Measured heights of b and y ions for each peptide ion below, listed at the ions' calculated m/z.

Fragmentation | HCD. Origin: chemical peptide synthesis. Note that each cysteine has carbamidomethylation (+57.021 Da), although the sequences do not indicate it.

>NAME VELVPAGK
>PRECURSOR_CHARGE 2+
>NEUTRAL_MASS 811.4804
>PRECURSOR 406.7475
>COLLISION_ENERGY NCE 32
peak	mass/charge	abundance	assignment
1	147.11	50	y1
2	204.13	140	y2
3	229.12	310	b2
4	275.17	70	y3
5	342.20	50	b3
6	372.22	999	y4
7	471.29	100	y5
8	584.38	140	y6
9	713.42	90	y7

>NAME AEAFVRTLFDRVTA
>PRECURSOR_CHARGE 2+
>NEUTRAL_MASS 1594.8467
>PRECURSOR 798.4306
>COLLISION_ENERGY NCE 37
peak	mass/charge	abundance	assignment
1	191.10	220	y2
2	201.09	859	b2
3	272.12	669	b3
4	419.19	150	b4
5	446.27	559	y4
6	561.30	110	y5
7	653.85	430	b11²⁺
8	662.87	190	y11²⁺
9	674.36	90	b6
10	698.39	569	y12²⁺
11	703.38	110	b12²⁺
12	708.37	100	y6
13	753.91	140	b13²⁺
14	762.91	999	y13²⁺
15	775.41	90	b7
16	821.45	190	y7
17	888.49	150	b8
18	922.50	340	y8
19	1035.56	150	b9
20	1078.60	100	y9
21	1150.59	500	b10

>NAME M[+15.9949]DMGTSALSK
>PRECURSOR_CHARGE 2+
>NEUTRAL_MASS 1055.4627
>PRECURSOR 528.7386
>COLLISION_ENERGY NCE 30
peak	mass/charge	abundance	assignment
1	147.11	180	y1
2	234.14	330	y2
3	263.07	599	b2
4	347.23	130	y3
5	394.11	330	b3
6	418.27	90	y4
7	505.30	200	y5
8	552.18	10	b5
9	606.35	190	y6
10	663.37	999	y7
11	794.41	509	y8
12	909.43	260	y9

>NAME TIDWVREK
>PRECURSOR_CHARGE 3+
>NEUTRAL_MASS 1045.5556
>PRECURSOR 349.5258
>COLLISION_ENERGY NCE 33
peak	mass/charge	abundance	assignment
1	147.11	549	y1
2	215.14	50	b2
3	276.16	20	y2
4	359.21	170	y5²⁺
5	416.72	140	y6²⁺
6	432.26	340	y3
7	531.32	999	y4
8	717.40	350	y5
9	832.43	290	y6

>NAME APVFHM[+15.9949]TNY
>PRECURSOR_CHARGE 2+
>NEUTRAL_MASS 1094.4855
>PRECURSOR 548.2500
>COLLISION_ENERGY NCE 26
peak	mass/charge	abundance	assignment
1	169.10	370	b2
2	182.08	440	y1
3	268.17	170	b3
4	296.12	210	y2
5	350.17	30	b6²⁺
6	397.17	60	y3
7	400.69	70	b7²⁺
8	415.23	50	b4
9	457.71	599	b8²⁺
10	464.21	40	y7²⁺
11	512.73	999	y8²⁺
12	544.21	70	y4
13	552.29	140	b5
14	681.27	140	y5
15	699.33	160	b6
16	800.38	270	b7
17	828.33	320	y6
18	914.42	410	b8
19	927.40	430	y7
20	1024.46	120	y8

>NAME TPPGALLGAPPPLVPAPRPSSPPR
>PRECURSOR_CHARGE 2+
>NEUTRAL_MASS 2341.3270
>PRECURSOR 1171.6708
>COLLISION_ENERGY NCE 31
peak	mass/charge	abundance	assignment
1	175.12	90	y1
2	199.11	140	b2
3	353.18	30	b4
4	369.22	270	y3
5	424.22	70	b5
6	456.26	70	y4
7	537.30	150	b6
8	640.34	190	y6
9	650.39	150	b7
10	707.41	90	b8
11	734.43	180	y14²⁺
12	778.45	629	b9
13	782.95	999	y15²⁺
14	818.47	100	y16²⁺
15	846.98	80	y17²⁺
16	875.50	50	b10
17	893.50	60	y8
18	903.52	40	y18²⁺
19	960.06	30	y19²⁺
20	995.58	50	y20²⁺
21	1024.09	30	y21²⁺
22	1061.59	120	y10
23	1072.62	300	y22²⁺
24	1121.15	270	y23²⁺
25	1160.65	50	y11
26	1281.76	50	b14
27	1467.84	70	y14
28	1564.90	390	y15
29	1692.95	70	y17
30	1806.04	30	y18
31	1974.12	30	b21

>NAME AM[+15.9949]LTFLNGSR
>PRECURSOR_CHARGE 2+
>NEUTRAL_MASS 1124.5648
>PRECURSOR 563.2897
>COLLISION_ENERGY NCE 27
peak	mass/charge	abundance	assignment
1	175.12	30	y1
2	219.08	609	b2
3	262.15	10	y2
4	319.17	70	y3
5	332.16	170	b3
6	433.22	250	y4
7	454.25	20	y8²⁺
8	527.77	70	y9²⁺
9	546.30	250	y5
10	580.28	30	b5
11	693.37	480	y6
12	794.42	749	y7
13	907.50	999	y8